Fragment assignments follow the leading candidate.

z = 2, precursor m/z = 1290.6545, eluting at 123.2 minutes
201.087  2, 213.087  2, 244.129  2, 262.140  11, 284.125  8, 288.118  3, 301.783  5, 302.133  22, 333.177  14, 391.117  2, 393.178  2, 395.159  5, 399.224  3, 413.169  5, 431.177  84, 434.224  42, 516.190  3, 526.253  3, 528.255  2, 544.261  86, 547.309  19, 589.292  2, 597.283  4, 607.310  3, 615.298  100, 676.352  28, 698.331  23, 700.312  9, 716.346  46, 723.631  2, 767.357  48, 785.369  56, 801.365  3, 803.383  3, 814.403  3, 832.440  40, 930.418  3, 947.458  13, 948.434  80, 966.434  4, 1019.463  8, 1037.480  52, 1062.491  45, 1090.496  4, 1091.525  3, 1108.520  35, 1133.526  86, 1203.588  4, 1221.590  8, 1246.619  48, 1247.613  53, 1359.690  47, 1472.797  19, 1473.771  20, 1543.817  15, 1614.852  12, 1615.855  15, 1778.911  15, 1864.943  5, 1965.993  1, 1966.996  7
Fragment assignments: y2 +DK at 262.140 | y3 +A at 333.177 | y4 +T at 434.224 | y5 +I at 547.309 | y6 +E at 676.352 | y8 +GV at 832.440 | y9 +D at 947.458 | y10 +D at 1062.491 | y11 +A at 1133.526 | y12 +L at 1246.619 | y13 +I at 1359.690 | y14 +L at 1472.797 | y15 +A at 1543.817 | y16 +A at 1614.852 | y18 +SY at 1864.943 | y19 +T at 1965.993 | b3 +[Acetyl]-STA at 302.133 | b4 +E at 431.177 | b5 +L at 544.261 | b6 +A at 615.298 | b7 +T at 716.346 | b8 +S at 803.383 | b9 +Y at 966.434 | b10 +A at 1037.480 | b11 +A at 1108.520 | b12 +L at 1221.590 | y2-H2O at 244.129 | b2-H2O at 213.087 | b3-H2O at 284.125 | b4-H2O at 413.169 | b5-H2O at 526.253 | b6-H2O at 597.283 | b7-H2O at 698.331 | b8-H2O at 785.369 | b9-H2O at 948.434 | b10-H2O at 1019.463 | b11-H2O at 1090.496 | b12-H2O at 1203.588 | AE internal at 201.087 | TAD internal at 288.118 | SYAA internal at 393.178 | GVEI internal at 399.224 | y12 M+1 at 1247.613 | y16 M+1 at 1615.855
Match: [Acetyl]-STAELATSYAALILADDGVEITADK
Match confidence: very strong, 99%
Modified residues: acetylation on the N-terminus | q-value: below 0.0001 | Taxon: Sordaria macrospora | Observed mass: 2579.294 Da | Order taken from the database: S1-A3, G18-V19, D24-K25

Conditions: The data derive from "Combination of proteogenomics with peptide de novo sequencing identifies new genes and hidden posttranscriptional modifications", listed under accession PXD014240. Organism(s): Sordaria macrospora. Sample details: strain: R19027 (wild type); genotype: wild type; genome: PRJNA391581; material: mycelium; time: 7 days; medium: BMM liquid medium; method: trypsin digestion, pH 8. Enzyme: trypsin.